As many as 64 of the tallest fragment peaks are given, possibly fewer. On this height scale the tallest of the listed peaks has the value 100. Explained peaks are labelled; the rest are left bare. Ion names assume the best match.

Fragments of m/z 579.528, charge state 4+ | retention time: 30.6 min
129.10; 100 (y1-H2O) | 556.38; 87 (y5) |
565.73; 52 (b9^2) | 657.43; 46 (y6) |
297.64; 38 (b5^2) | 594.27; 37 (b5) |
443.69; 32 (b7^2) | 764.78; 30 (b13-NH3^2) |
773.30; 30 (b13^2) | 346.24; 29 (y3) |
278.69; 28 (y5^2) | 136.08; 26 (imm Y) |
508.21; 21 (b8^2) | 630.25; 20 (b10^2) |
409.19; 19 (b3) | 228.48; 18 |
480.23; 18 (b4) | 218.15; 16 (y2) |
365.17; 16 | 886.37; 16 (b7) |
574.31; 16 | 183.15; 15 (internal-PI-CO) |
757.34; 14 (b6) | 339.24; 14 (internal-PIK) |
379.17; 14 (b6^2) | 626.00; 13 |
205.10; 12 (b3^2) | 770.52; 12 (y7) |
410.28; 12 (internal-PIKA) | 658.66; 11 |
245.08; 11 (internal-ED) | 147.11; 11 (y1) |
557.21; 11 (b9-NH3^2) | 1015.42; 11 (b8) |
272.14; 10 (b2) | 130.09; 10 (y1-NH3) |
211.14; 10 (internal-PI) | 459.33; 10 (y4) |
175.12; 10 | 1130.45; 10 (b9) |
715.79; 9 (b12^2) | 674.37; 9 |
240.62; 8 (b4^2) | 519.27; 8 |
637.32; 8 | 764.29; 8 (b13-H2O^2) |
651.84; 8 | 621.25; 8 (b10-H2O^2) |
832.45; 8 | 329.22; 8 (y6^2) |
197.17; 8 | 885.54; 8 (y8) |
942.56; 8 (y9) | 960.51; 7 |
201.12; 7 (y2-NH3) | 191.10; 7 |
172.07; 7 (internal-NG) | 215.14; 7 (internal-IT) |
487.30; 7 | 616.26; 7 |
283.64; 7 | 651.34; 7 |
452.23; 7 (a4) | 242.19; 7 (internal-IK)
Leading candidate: RDHANYEEDENGDITPIKAK
Reliability: secure
Runners-up: nothing close
Chemical formula: C97H151N29O37
Calculated monoisotopic mass: 2314.0826 Da
Explained intensity: 84%
Backbone bonds with an ion: 18 of 19
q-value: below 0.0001
Protein: M-phase phosphoprotein 6 (MPHOSPH6, Q99547)
Protein's organism: Homo sapiens
Measured neutral mass: 2314.083 Da

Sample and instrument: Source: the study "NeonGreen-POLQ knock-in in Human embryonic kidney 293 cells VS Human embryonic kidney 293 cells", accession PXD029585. Sample source (organism): Homo sapiens. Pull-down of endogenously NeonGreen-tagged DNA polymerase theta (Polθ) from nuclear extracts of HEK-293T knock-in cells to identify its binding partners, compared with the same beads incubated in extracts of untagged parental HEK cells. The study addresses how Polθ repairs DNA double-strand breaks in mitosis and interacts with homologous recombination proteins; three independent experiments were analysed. Sample details: strain: HEK-293T; material: nuclear extract; extract: mNeonGreen-Trap immunoprecipitation. The protease used was trypsin. The peptide ions were fragmented by HCD; the mass spectrometer was Orbitrap Exploris 480.